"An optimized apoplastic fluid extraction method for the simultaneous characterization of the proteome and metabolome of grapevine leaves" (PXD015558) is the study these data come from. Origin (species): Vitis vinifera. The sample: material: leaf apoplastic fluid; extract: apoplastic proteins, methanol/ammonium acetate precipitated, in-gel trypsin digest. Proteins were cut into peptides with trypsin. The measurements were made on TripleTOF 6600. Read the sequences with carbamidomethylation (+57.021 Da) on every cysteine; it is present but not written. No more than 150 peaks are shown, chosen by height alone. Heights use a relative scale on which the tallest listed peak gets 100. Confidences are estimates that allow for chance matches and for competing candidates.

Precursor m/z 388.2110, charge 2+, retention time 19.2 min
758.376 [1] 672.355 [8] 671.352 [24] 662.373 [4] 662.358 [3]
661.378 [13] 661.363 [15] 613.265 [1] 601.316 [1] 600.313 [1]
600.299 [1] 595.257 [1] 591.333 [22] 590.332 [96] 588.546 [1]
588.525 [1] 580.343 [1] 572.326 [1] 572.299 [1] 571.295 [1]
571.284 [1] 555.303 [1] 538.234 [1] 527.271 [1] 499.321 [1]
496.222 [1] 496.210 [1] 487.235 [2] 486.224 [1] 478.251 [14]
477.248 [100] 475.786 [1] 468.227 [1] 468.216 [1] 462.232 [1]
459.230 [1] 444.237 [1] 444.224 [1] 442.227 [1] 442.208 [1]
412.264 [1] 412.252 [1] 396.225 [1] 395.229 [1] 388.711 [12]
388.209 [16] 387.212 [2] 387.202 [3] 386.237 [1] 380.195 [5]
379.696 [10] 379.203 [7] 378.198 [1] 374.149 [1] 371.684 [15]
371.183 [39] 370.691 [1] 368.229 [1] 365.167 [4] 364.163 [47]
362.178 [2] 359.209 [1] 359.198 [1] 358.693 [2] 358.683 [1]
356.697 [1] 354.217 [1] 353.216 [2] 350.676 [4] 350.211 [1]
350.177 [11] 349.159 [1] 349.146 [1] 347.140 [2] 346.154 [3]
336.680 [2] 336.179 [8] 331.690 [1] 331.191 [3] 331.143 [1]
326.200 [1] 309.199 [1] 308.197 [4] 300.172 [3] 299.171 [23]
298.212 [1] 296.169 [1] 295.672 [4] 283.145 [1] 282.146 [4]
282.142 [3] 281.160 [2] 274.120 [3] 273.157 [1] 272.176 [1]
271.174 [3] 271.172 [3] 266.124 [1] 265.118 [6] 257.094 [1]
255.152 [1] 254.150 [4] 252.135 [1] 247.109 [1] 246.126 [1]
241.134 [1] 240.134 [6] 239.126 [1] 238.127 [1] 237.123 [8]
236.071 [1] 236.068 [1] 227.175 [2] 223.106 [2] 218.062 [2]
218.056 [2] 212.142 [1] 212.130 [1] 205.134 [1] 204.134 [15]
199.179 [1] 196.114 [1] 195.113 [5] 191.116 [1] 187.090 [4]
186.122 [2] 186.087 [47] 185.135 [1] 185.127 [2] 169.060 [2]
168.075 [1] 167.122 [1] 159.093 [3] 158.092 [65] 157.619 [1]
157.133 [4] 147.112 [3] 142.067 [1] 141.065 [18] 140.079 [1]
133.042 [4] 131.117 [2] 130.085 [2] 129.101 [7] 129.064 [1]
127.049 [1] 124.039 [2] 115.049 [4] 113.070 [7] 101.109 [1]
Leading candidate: NALLCGK
How sure: very strong, 99%
Calculated mass: 774.4058 Da | Bond coverage: 6 of 6 | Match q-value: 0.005
Marked peaks:
Imm-K	101.109
y_1-H2O	129.101
y_1-NH3	130.085
Imm-C(cam)	133.042
y_1	147.112
int AL-CO	157.133
a_2	158.092
a_2 M+1	159.093
b_2-H2O	168.075
b_2-NH3	169.060
int AL	185.127
b_2	186.087
y_2-H2O	186.122
b_2 M+1	187.090
int LL-CO	199.179
y_2	204.134
y_2 M+1	205.134
int CG	218.056
int LL	227.175
y_4++	239.126
int LC-CO	246.126
a_3	271.174
a_3 M+1	272.176
int LC	274.120
b_3-H2O	281.160
b_3-NH3	282.146
b_3-NH3 M+1	283.145
y_5++	295.672
y_5++ M+1	296.169
int ALL	298.212
b_3	299.171
b_3 M+1	300.172
int LCG	331.143
y_6++	331.191
y_6++ M+1	331.690
y_3-H2O	346.154
y_3-NH3	347.140
y_3	364.163
y_3 M+1	365.167
precursor-H2O++	379.203
precursor-NH3++	379.696
precursor-NH3++ M+1	380.195
int LLC	387.202
precursor++	388.209
precursor++ M+1	388.711
b_4-NH3	395.229
b_4	412.252
int LLCG	444.224
y_4-H2O	459.230
y_4	477.248
y_4 M+1	478.251
y_5	590.332
y_5 M+1	591.333
y_6	661.363
y_6 M+1	662.358
y_6 M+1	662.373